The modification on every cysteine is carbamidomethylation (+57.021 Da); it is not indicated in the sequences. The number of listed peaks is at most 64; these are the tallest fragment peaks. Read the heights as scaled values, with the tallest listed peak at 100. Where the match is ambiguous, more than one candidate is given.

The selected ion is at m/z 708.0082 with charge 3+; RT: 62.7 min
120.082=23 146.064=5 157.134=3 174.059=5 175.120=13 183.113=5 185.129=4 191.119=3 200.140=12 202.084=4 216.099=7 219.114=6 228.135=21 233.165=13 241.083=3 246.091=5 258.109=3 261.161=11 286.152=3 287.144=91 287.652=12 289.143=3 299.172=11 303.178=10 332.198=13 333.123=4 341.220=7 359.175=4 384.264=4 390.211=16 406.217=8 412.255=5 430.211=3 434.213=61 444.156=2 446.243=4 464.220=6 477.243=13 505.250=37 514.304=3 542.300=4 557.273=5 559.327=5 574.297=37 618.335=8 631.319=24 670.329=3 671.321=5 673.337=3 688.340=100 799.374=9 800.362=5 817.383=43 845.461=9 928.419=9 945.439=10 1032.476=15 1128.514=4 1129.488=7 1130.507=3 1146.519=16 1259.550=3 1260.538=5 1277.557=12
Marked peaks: y_1+ +R (175.120); y_2+ +Q (303.178); y_3+ +S (390.211); y_4+ +S (477.243); y_5+ +P (574.297); y_5++ (287.652); y_6+ +G (631.319); y_7+ +G (688.340); y_8+ +E (817.383); y_9+ +Q (945.439); y_10+ +S (1032.476); y_11+ +N (1146.519); y_12+ +M (1277.557); b_1+ +(ac)-M (174.059); b_2+ +L (287.144); b_3+ +F (434.213); b_4+ +A (505.250); b_5+ +L (618.335); b_7+ +NI (845.461); y_2-NH3+ (286.152); y_5-NH3+ (557.273); y_7-H2O+ (670.329); y_8-H2O+ (799.374); y_8-NH3+ (800.362); y_9-NH3+ (928.419); y_9-H2O++ (464.220); y_11-H2O+ (1128.514); y_11-NH3+ (1129.488); y_12-H2O+ (1259.550); y_12-NH3+ (1260.538); a_1+ (146.064); a_3+ (406.217); AL-CO internal (157.134); AL internal (185.129); FA-CO internal (191.119); LN-CO internal (200.140); NS internal (202.084); SQ internal (216.099); FA internal (219.114); LN internal (228.135); LF-CO internal (233.165); MN internal (246.091); QE internal (258.109); LF internal (261.161); ALN internal (299.172); LFA internal (332.198); MNS internal (333.123); LNI internal (341.220); NIM internal (359.175); ALNI internal (412.255); FALN internal (446.243); imm(F) (120.082)
Possible identities: {"(ac)-MLFALNIMNSQEGGPSSQR": "confident"}
PTMs: acetylation on the N-terminus
Chemical formula: C89H144N26O30S2
Precursor error: +2.1 ppm
From protein: Ena/VASP-like protein (EVL, Q9UI08)
Taxon: Homo sapiens
Order not fixed by the main ion series: N6-I7

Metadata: Species of origin: Homo sapiens. The experiment used HCD for fragmentation.